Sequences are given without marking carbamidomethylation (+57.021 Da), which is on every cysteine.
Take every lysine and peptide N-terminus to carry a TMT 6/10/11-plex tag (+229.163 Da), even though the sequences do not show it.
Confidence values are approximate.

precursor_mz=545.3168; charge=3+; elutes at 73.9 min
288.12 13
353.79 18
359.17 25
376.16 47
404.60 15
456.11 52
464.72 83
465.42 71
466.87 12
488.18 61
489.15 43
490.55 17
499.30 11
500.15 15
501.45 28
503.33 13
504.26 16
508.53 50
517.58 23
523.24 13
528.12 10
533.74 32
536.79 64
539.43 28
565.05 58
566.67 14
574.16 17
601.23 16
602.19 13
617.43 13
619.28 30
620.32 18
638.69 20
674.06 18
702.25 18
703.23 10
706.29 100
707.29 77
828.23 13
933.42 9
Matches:
* YLLSPETIEALR (prob. 0.99)
Precursor error: -0.2 ppm | Share of listed intensity explained: 42% | Cleavages seen: 8 of 11 | Source protein: High affinity cGMP-specific 3',5'-cyclic phosphodiesterase 9A (PDE9A, O76083) | Taxon: Homo sapiens
Peaks accounted for: 706.29: b4; 464.72: y8(2+); 488.18: y4; 565.05: y10(2+); 619.28: b3; 539.43: precursor-H2O(3+); 359.17: y3; 702.25: y6; 353.79: b4(2+); 674.06: b10(2+); 601.23: y5; 288.12: y2; 466.87: b6(2+); 499.30: y9-H2O(2+); 703.23: y6 isotope

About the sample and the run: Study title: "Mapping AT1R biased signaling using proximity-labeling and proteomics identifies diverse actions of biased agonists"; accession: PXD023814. Sample: Homo sapiens. The study maps proteins near the angiotensin II type 1 receptor (AT1R) after stimulation with six ligands of different bias (full agonist, partial agonist, G protein-biased and beta-arrestin-biased agonists) at 90 s, 10 min and 60 min, using APEX peroxidase proximity labeling in receptor-overexpressing cells. Biotinylated proteins were enriched and quantified by multiplexed TMT proteomics, with four independent experiments per time point. Doxycycline-induced AT1R-APEX cells, biotin-phenol/H2O2 labeling, TCA precipitation, streptavidin enrichment, LysC/trypsin on-bead digestion, SL-TMT labeling and pooling, Sep-Pak C18; Orbitrap Fusion / Fusion Lumos LC-MS/MS. Protein digestion was performed with trypsin. Peptide fragmentation: CID. The fragment scans are low resolution (about ±0.5 m/z).